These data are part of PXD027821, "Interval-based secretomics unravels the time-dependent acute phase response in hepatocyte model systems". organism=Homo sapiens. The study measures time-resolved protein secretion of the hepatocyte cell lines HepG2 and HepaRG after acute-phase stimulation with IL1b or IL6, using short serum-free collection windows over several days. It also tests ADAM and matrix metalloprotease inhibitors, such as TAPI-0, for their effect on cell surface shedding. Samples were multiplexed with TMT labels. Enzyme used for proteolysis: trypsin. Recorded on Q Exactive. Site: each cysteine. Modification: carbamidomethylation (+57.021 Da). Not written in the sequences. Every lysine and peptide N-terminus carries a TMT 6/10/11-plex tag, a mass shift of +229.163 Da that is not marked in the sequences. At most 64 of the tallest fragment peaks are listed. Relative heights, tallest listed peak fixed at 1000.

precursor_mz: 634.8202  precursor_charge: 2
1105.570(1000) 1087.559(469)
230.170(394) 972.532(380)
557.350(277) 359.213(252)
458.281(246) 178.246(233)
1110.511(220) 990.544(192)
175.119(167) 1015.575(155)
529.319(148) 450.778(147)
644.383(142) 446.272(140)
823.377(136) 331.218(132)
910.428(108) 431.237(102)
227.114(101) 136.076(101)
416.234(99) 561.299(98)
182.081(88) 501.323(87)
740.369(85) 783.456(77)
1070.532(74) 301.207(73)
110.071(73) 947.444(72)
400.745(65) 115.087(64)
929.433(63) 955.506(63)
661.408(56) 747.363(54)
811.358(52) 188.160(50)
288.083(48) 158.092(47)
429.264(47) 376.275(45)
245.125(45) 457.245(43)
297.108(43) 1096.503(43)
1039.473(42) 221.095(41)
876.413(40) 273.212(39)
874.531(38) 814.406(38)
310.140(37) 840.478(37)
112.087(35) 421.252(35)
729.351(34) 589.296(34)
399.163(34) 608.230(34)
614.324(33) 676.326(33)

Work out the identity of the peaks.
182.081 = y1 | 297.108 = y2 | 811.358 = y7 | 910.428 = y8 | 359.213 = b1 | 458.281 = b2 | 557.350 = b3 | 644.383 = b4 | 400.745 = b5(2+) | 972.532 = b7 | 1087.559 = b8 | 608.230 = y5-17 | 783.456 = b5-17 | 840.478 = b6-17 | 955.506 = b7-17 | 1070.532 = b8-17 | 331.218 = a1 | 288.083 = internal GDD | 112.087 = immonium R-17 | 136.076 = immonium Y | 230.170 = intact tag

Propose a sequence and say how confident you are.
1) EVVSRGDDY: 0.99

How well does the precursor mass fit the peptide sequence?
The calculated m/z comes out at 634.8196, for an error of +0.9 ppm.

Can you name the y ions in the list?
y1, y2, y7 and y8.

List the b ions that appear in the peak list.
b1, b2, b3, b4, b5, b7 and b8.

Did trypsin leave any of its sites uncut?
1 missed: after R5.